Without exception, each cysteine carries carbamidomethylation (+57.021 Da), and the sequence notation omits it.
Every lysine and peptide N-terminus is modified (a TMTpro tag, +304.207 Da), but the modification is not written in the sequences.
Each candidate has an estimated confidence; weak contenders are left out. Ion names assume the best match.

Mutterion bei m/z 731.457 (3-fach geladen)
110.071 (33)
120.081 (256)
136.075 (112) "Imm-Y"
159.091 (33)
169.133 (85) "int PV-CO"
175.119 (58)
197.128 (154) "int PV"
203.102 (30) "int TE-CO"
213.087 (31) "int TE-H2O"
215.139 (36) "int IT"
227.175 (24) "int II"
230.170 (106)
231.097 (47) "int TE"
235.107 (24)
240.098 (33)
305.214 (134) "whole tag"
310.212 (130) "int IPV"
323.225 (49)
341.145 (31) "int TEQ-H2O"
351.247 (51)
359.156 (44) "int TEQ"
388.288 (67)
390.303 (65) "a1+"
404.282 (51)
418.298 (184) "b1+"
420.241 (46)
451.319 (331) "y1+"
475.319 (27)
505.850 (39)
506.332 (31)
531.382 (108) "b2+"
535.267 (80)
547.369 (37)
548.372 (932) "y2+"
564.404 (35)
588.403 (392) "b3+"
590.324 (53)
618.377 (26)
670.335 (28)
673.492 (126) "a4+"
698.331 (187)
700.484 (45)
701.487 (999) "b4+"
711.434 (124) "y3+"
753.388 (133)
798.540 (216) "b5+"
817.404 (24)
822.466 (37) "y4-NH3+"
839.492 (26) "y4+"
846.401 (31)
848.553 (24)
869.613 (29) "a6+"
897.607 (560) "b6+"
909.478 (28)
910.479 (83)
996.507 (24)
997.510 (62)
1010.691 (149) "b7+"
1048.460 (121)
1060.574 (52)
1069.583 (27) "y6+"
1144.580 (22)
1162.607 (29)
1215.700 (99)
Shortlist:
1. ILGIPVIITEQYPK | secure
Modified residues: only the fixed ones
Chemical formula: C92[13C]14H176N18[15N]4O26
Theoretical neutral mass: 2191.3477 Da
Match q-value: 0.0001
From protein: Isochorismatase domain-containing protein 1 (Isoc1, Q91V64)
Position in protein: 148-161
Observed mass: 2191.349 Da

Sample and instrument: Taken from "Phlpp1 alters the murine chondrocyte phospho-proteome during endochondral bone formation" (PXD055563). This sample is of Mus musculus origin. For digestion, trypsin was used. Instrument of acquisition: Orbitrap Fusion Lumos.